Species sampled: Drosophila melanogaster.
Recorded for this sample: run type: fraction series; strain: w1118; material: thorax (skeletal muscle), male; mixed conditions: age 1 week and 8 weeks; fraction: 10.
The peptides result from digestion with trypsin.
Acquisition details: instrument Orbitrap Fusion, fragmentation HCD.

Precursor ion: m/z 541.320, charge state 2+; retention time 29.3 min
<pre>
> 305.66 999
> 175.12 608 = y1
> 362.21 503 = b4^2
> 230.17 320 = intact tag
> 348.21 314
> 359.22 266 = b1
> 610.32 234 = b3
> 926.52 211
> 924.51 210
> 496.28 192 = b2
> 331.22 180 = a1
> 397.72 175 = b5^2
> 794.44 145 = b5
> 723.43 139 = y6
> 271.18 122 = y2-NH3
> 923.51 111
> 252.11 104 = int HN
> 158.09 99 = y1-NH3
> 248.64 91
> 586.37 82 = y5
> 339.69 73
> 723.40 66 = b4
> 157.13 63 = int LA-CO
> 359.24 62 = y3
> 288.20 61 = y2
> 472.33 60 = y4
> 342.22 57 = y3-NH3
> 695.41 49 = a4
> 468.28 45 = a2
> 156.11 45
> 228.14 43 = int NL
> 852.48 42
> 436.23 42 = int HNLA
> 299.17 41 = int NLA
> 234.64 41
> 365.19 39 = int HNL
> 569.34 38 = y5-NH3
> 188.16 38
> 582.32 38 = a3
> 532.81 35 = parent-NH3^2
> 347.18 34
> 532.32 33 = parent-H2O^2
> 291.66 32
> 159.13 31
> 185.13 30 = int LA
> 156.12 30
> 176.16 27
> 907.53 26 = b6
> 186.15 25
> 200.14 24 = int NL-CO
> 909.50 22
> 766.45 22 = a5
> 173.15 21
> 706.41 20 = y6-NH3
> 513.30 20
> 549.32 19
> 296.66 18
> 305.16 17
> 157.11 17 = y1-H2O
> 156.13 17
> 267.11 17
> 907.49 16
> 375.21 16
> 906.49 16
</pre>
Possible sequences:
1. (tmt)-EHNLALR [99%]
Modifications: a TMT 6/10/11-plex tag on the N-terminus
Calculated monoisotopic mass: 1080.6243 Da
Share of listed intensity explained: 62%
Bond coverage: 6 of 6
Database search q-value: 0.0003
Protein match: NADH dehydrogenase [ubiquinone] 1 alpha subcomplex subunit 7 (ND-B14.5A, Q8SYB3)
Measured neutral mass: 1080.625 Da
Order not shown by the fragments: none